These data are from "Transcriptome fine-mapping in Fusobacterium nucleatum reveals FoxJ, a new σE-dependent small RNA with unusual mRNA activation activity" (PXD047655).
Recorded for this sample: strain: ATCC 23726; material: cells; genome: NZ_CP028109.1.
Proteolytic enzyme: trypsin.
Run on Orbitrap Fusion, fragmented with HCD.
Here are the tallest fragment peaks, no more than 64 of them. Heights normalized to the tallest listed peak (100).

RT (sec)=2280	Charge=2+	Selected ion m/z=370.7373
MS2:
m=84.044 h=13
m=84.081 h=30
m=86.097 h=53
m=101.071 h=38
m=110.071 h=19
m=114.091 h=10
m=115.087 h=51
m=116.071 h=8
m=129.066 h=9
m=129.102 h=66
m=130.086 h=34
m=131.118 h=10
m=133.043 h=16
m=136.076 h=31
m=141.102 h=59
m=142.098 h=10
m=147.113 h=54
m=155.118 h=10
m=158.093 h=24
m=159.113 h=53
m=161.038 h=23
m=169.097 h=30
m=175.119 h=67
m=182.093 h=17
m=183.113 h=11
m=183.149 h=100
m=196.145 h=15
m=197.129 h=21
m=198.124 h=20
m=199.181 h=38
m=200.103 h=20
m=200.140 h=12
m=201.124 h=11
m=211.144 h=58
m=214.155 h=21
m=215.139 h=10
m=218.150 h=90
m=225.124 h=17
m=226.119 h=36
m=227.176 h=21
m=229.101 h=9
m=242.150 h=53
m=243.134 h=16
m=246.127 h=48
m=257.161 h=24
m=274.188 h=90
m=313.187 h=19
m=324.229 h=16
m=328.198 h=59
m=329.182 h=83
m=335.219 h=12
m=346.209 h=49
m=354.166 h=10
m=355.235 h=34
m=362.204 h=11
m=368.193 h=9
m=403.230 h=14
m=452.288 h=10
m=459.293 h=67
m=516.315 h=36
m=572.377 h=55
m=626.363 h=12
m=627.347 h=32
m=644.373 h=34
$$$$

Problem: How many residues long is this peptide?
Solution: 7 residues.

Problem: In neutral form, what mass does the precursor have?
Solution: Multiplying (m/z − 1.00728) by 2 gives a neutral mass of 739.460 Da.

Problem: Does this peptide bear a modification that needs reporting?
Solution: Negative.

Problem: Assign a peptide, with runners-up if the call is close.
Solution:
  APLIQAK (confidence 99%)

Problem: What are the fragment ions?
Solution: 84.044 -> Imm-Q-NH3, 84.081 -> Imm-K-NH3, 86.097 -> Imm-L/I, 101.071 -> Imm-Q, 129.102 -> y(1)-H2O, 130.086 -> y(1)-NH3, 141.102 -> a(2), 147.113 -> y(1), 169.097 -> b(2), 200.140 -> y(2)-H2O, 201.124 -> y(2)-NH3, 218.150 -> y(2), 313.187 -> internal IQA, 324.229 -> internal PLI, 328.198 -> y(3)-H2O, 329.182 -> y(3)-NH3, 335.219 -> y(6)^2, 346.209 -> y(3), 355.235 -> internal LIQ, 452.288 -> internal PLIQ, 459.293 -> y(4), 572.377 -> y(5)